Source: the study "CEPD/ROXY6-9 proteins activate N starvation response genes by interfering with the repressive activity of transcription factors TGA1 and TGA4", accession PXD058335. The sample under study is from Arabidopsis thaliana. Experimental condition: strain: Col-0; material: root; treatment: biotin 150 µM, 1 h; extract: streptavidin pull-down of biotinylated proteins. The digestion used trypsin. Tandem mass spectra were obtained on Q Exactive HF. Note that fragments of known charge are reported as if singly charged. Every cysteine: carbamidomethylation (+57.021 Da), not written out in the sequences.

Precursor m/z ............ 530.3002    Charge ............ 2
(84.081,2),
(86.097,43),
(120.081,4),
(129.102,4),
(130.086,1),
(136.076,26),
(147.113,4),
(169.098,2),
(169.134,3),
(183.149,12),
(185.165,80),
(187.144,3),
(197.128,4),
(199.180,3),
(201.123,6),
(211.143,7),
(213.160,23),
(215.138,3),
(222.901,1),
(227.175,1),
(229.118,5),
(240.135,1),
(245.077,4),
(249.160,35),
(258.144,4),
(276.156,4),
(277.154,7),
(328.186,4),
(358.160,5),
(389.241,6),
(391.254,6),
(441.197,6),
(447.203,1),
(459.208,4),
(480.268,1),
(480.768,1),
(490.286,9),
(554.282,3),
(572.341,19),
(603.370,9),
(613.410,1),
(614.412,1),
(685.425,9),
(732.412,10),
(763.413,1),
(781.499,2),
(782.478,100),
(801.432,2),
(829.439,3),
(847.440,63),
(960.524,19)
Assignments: [(147.113, "y1"), (276.156, "y2"), (389.241, "y3"), (490.286, "y4"), (603.370, "y5"), (732.412, "y6"), (847.440, "y7"), (960.524, "y8"), (480.768, "y8++"), (213.160, "b2"), (328.186, "b3"), (129.102, "y1-H2O"), (130.086, "y1-NH3"), (258.144, "y2-H2O"), (185.165, "a2"), (187.144, "int(LT-CO)"), (197.128, "int(LT-H2O)"), (201.123, "int(LD-CO)"), (215.138, "int(LT)"), (229.118, "int(LD)"), (245.077, "int(DE)"), (358.160, "int(LDE)"), (459.208, "int(DELT)"), (84.081, "K-NH3 immonium"), (86.097, "L/I immonium")]
Candidates:
  VLDELTLT(fo)K (90%)
Mods: formylation on T8
Elemental formula: C47H82N10O17
Bonds covered: 8 of 8
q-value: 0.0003
Protein: Keratin, type I cytoskeletal 10 (KRT10, P13645)
Protein's organism: Homo sapiens
Residues whose order the peaks leave open: none